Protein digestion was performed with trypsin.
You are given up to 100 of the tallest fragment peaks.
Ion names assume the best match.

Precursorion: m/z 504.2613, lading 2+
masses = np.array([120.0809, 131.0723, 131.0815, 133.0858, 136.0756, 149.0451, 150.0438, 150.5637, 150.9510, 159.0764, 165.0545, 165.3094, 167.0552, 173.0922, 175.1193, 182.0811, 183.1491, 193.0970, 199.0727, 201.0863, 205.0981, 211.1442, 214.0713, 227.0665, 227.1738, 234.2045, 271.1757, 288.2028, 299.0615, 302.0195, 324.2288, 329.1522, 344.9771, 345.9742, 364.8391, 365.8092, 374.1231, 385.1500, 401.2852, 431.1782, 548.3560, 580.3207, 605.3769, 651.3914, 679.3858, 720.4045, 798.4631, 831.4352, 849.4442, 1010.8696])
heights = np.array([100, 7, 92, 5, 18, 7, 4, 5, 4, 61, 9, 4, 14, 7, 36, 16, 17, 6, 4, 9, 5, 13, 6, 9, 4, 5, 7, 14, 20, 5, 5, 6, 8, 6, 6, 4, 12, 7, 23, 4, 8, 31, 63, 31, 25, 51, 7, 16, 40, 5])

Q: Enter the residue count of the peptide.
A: Residue count: 9.

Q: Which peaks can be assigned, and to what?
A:
- y(1) +R, 175.1193
- y(2) +L, 288.2028
- y(3) +L, 401.2852
- y(4) +F, 548.3560
- y(5) +G, 605.3769
- y(6) +D, 720.4045
- y(7) +E, 849.4442
- b(2) +SA, 159.0764
- y(2)-NH3, 271.1757
- y(7)-H2O, 831.4352
- a(2), 131.0815
- internal-AE-CO, 173.0922
- internal-AE, 201.0863
- internal-GF, 205.0981
- internal-LL, 227.1738
- F immonium, 120.0809

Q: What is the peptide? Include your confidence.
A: SAEDGFLLR
Certainty: 99%

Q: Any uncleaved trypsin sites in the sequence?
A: No site was missed.

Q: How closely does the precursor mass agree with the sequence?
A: The mass error is -0.3 ppm, as the calculated m/z is 504.2615.